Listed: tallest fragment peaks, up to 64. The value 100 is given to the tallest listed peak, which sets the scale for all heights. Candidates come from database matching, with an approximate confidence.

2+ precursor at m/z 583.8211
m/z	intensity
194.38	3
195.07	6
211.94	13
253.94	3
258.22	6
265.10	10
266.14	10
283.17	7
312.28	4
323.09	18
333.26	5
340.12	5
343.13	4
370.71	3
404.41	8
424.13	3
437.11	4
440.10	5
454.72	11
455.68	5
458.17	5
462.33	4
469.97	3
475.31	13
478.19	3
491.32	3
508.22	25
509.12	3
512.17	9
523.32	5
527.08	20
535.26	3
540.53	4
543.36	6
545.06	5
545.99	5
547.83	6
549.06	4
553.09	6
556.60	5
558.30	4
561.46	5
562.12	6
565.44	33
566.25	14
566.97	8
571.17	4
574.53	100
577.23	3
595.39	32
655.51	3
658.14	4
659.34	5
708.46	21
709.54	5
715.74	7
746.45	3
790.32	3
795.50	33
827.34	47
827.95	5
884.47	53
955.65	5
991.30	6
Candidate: NPAGPAALAAASR - confident
Modified residues: none | Calculated mass: 1165.6204 Da | Precursor mass error: +6.2 ppm | Matched intensity: 52% | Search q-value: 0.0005 | Protein match: Eukaryotic translation initiation factor 3 subunit D (Os05g0566500, Q688X1) | Protein positions: 56-68 | Measured neutral mass: 1165.628 Da
Fragment assignments:
| m/z | ion |
|---|---|
| 195.07 | b2-NH3 |
| 211.94 | b2 |
| 265.10 | b3-H2O |
| 283.17 | b3 |
| 312.28 | a4 |
| 323.09 | b4-NH3 |
| 333.26 | y3 |
| 340.12 | b4 |
| 437.11 | b5 |
| 458.17 | y5-NH3 |
| 475.31 | y5 |
| 491.32 | b6-NH3 |
| 508.22 | b6 |
| 509.12 | b6 iso1 |
| 527.08 | y12^2 |
| 574.53 | parent-H2O^2 |
| 659.34 | y7 |
| 746.45 | b9-NH3 |
| 827.34 | y9 |
| 884.47 | y10 |
| 955.65 | y11 |

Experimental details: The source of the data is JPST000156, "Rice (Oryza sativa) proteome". Sample source (organism): Oryza sativa. Experimental condition: material: undifferentiated cultured cells; extract: tryptic digest; fraction: IEF fraction 5. Cleavage enzyme: trypsin. Measurements were performed with LTQ Orbitrap as the instrument. Fragment tolerance: 0.5 m/z.